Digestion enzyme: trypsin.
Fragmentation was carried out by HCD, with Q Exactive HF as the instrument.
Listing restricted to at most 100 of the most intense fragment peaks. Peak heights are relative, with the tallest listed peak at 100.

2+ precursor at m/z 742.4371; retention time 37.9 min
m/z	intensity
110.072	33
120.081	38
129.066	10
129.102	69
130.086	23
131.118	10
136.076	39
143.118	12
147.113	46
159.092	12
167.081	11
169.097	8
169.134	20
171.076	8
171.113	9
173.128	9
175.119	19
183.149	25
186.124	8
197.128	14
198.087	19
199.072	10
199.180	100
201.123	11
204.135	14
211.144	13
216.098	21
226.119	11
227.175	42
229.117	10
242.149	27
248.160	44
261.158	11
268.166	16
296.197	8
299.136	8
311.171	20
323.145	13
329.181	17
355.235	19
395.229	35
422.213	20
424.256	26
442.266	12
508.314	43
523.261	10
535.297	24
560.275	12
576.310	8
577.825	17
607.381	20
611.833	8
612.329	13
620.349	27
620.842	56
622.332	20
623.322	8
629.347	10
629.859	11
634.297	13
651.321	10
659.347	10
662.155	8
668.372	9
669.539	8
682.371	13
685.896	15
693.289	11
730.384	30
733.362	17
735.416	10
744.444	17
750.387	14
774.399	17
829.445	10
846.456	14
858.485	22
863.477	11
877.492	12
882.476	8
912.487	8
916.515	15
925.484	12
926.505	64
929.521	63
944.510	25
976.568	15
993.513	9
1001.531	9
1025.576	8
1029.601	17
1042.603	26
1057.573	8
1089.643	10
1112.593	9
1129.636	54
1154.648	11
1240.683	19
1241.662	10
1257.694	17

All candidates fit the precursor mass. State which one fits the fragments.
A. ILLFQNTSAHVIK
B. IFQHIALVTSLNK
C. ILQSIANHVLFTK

C, peptide ILQSIANHVLFTK.

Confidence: very strong
Matched peaks: a2 (199.180), y1-H2O (129.102), y8 (929.521), y11-NH3^2 (620.842), y10 (1129.636), y1 (147.113), y2 (248.160), y4 (508.314), b2 (227.175), imm. F (120.081), y3 (395.229), imm. H (110.072), y11-H2O^2 (620.349), int(LQ) (242.149), y9 (1042.603), b4-H2O (424.256), y1-NH3 (130.086), y7 (858.485), int(QS) (216.098), y5 (607.381), int(ANHV) (422.213), int(LQS-H2O) (311.171), b3 (355.235), int(QS-H2O) (198.087), y11 (1257.694), int(LQS) (329.181), y6 (744.444), y12^2 (685.896), int(ANH) (323.145), b8 (877.492), b4 (442.266), int(LF) (261.158), int(SI) (201.123), b10 (1089.643), y11^2 (629.347), int(SI-CO) (173.128), y9-NH3 (1025.576), y8-NH3 (912.487)